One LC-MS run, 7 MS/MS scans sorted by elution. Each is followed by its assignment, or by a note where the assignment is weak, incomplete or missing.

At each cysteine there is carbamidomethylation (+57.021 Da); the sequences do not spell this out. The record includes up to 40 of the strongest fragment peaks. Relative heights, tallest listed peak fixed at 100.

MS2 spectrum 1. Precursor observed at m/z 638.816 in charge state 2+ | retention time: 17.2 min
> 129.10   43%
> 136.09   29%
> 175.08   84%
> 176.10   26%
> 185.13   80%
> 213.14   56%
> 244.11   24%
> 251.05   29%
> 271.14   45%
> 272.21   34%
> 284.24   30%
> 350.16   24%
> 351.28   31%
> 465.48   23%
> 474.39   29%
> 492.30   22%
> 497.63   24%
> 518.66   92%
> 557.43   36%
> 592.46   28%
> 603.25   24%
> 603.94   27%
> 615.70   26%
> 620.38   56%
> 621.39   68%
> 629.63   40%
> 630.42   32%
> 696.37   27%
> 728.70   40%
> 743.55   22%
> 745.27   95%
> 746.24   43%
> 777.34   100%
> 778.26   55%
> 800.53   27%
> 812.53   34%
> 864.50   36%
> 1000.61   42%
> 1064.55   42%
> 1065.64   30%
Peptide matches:
- IVAEGAN[Deamidated]M[Oxidation]PTTR (0.98)
Modifications: deamidation on N7 and oxidation on M8
Assignments:
* 175.08 = y1
* 185.13 = a2
* 213.14 = b2
* 284.24 = b3
* 474.39 = y4
* 497.63 = y9++
* 621.39 = y5
* 629.63 = precursor-H2O++
* 864.50 = y8
* 1064.55 = y10
* 1065.64 = y10 isotope

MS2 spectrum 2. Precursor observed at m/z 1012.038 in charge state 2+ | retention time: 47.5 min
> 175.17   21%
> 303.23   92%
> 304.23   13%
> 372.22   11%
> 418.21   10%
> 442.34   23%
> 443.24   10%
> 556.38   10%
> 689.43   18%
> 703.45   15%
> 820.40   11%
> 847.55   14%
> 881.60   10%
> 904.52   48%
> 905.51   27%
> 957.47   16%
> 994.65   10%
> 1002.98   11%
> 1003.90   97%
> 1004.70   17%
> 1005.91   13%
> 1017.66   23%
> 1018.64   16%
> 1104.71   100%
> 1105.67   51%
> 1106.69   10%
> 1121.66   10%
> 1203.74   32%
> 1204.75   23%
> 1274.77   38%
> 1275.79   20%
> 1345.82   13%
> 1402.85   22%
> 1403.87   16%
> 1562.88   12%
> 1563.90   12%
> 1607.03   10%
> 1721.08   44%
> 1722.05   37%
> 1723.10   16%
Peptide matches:
- RLASQPVELAQVAGANN[Deamidated]GAR (0.35)
Assignments:
* 175.17 = y1
* 303.23 = y3
* 418.21 = y4
* 556.38 = b5
* 881.60 = b8
* 994.65 = b9
* 1002.98 = precursor-H2O++
* 1003.90 = precursor-NH3++
* 1274.77 = b12-H2O
* 1345.82 = b13-H2O
* 1402.85 = b14-H2O
* 1721.08 = b17
* 1722.05 = b17 isotope

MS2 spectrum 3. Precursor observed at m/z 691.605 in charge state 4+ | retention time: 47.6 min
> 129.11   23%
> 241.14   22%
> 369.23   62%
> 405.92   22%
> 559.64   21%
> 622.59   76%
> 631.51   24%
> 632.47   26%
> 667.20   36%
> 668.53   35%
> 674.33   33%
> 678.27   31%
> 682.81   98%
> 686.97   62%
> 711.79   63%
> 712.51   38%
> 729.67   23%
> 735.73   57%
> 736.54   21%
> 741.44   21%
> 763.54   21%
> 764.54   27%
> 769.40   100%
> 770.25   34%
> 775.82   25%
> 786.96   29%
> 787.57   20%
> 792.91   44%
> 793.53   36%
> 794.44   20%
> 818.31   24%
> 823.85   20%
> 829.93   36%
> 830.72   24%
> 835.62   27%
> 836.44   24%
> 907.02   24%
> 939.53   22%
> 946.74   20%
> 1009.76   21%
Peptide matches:
- EEQATALQHKVETQTEEVHVLQSK via the M+1 peak (0.99)
Modifications: none
Assignments:
* 129.11 = y1-H2O
* 241.14 = b2-H2O
* 369.23 = b3-H2O
* 405.92 = y7++
* 631.51 = y16+++
* 682.81 = b12++
* 686.97 = precursor-H2O++++
* 735.73 = y19+++
* 764.54 = y13++
* 769.40 = y20+++
* 792.91 = y21+++
* 835.62 = y22+++
* 939.53 = y8
* 946.74 = y16++

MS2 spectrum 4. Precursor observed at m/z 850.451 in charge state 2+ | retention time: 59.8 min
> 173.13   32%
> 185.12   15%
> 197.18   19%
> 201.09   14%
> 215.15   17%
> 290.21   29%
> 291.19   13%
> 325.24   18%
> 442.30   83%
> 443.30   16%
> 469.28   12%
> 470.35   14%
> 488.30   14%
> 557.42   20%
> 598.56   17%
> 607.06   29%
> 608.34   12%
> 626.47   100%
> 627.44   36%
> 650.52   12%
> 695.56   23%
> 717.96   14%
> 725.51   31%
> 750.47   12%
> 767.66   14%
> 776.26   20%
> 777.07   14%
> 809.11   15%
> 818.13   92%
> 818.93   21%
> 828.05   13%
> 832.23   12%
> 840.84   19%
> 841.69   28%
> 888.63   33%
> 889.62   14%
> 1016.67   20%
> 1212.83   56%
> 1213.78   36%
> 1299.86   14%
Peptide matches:
- ITAN[Deamidated]SPVQYVPSPPTK (0.85)
Modifications: deamidation on N4
Assignments:
* 197.18 = b2-H2O
* 215.15 = b2
* 442.30 = y4
* 443.30 = y4 isotope
* 470.35 = b5-H2O
* 488.30 = b5
* 557.42 = a6
* 607.06 = y11++
* 626.47 = y6
* 627.44 = y6 isotope
* 650.52 = y12++
* 725.51 = y7
* 841.69 = precursor-H2O++
* 888.63 = y8
* 889.62 = y8 isotope
* 1016.67 = y9
* 1212.83 = y11
* 1213.78 = y11 isotope
* 1299.86 = y12

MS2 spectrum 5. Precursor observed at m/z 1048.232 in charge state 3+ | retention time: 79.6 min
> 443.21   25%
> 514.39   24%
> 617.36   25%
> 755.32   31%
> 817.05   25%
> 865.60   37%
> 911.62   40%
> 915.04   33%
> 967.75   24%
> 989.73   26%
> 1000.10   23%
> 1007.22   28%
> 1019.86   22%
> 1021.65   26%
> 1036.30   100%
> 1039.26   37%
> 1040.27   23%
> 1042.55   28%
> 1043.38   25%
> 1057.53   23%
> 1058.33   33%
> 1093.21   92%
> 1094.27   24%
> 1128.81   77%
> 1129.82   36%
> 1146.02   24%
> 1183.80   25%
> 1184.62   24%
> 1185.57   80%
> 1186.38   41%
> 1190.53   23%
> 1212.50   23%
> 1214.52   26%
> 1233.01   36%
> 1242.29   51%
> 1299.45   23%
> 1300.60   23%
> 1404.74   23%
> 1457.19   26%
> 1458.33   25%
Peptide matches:
- EVSTQDLLAATALVARPQVDTSNLSASQKK via the M+1 peak (0.90)
Modifications: none
Assignments:
* 755.32 = b7-H2O
* 865.60 = y16++
* 915.04 = y17++
* 1007.22 = y19++
* 1057.53 = y20++
* 1093.21 = y21++
* 1128.81 = y22++
* 1185.57 = y23++
* 1299.45 = y25++
* 1404.74 = y27-H2O++
* 1457.19 = y28++

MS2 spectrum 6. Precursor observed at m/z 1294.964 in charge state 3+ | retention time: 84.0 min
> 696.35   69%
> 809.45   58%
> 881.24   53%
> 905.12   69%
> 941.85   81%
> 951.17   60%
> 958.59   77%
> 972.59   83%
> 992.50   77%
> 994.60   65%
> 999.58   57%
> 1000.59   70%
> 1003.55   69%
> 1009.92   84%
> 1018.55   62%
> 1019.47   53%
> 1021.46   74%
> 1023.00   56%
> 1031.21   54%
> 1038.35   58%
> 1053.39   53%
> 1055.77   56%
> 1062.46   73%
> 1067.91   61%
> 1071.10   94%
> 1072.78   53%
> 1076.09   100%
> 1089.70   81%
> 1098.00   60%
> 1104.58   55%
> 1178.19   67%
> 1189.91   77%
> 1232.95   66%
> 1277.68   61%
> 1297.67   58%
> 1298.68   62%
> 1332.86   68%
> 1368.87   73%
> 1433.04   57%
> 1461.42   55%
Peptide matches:
- FLATQVENDEAAGASPFAYELTTQQQVYLHQQQR via the M+1 peak (0.75)
- FLATQVENDEAAGASPFAYELTTQ[Deamidated]QQVYLHQQQR (0.05)
Assignments (first sequence):
* 696.35 = y5
* 809.45 = y6
* 972.59 = y7
* 1018.55 = b9
* 1067.91 = y17++
* 1189.91 = y19++
* 1332.86 = y23++
* 1433.04 = y25++

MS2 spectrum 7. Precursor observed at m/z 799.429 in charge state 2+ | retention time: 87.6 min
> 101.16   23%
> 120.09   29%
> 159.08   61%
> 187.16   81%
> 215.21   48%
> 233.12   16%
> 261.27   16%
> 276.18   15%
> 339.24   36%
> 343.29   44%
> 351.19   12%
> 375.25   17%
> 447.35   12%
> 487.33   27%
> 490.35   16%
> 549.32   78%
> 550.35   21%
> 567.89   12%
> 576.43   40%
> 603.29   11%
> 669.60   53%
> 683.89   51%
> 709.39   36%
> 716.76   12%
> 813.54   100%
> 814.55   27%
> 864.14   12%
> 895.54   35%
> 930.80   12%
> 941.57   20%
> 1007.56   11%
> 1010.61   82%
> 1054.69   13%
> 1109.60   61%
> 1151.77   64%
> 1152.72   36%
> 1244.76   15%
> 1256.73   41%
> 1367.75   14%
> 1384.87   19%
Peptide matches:
- FIWPLQPNN[Deamidated]GAALR (0.85)
- FIWPLQPN[Deamidated]NGAALR (0.10)
Modifications: deamidation on N9
Assignments (first sequence):
* 159.08 = immonium W
* 233.12 = a2
* 261.27 = b2
* 447.35 = b3
* 487.33 = y5
* 576.43 = y11++
* 669.60 = y12++
* 813.54 = y8
* 814.55 = y8 isotope
* 941.57 = y9
* 1054.69 = y10
* 1151.77 = y11
* 1152.72 = y11 isotope

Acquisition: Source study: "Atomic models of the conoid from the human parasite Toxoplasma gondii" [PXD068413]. Taxon: Toxoplasma gondii. Proteins were proteolysed with trypsin. Note that the instrument was Orbitrap Eclipse. Fragment tolerance: 0.5 m/z.